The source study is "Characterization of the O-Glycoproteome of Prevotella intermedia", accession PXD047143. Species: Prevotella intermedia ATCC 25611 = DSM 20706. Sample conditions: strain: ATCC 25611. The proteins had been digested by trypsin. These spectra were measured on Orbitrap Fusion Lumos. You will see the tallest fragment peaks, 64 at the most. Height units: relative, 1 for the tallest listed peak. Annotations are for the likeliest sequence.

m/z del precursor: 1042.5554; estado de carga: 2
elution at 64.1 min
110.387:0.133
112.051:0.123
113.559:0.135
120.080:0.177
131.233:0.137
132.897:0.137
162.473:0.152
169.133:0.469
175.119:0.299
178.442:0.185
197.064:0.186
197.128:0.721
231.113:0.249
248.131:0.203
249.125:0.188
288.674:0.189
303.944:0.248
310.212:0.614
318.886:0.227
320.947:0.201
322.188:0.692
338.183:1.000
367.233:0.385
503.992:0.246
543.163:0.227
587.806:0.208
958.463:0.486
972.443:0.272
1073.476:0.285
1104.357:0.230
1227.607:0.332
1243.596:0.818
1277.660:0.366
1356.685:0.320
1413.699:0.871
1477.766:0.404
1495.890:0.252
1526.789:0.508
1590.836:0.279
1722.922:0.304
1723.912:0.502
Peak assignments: y1 175.119 | y2 338.183 | y8 958.463 | y9 1073.476 | y16 1722.922 | b2 249.125 | b2-H2O 231.113 | F immonium 120.080 | y16 13C 1723.912
Rank 1: FTLPIIGLGVDASALYDYR, 0.90
Modified residues: none; Molecular formula: C98H150N22O28; Calculated monoisotopic mass: 2083.0990 Da; Mass error: -1.3 ppm; Share of listed intensity explained: 25%; Bond coverage: 6 of 18; Organism: Prevotella intermedia; Observed mass: 2083.096 Da; Residues the ladder does not order: F1-T2, P4-V10, A12-D17